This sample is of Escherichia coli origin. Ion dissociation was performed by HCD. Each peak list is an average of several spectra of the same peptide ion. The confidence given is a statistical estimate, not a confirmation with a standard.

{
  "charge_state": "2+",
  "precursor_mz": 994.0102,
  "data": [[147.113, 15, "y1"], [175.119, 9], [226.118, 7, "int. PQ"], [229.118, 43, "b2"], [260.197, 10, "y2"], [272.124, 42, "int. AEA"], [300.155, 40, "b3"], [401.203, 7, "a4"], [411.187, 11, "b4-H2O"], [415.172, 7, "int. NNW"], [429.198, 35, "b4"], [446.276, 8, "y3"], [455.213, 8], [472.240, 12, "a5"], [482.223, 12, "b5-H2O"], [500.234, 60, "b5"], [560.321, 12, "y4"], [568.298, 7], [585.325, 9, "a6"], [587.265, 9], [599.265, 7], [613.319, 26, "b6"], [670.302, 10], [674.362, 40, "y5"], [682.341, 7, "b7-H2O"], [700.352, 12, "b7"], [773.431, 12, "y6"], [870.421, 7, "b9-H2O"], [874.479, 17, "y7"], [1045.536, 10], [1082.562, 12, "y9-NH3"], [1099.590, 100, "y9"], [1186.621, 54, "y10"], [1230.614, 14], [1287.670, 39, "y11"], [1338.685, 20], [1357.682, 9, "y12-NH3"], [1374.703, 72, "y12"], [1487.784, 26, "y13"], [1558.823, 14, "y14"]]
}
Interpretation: DLAEALSTSPQTVNNWIK (0.99)
Modified residues: none; Calculated monoisotopic mass: 1986.0058 Da; Matched intensity: 89%; Backbone bonds with an ion: 15 of 17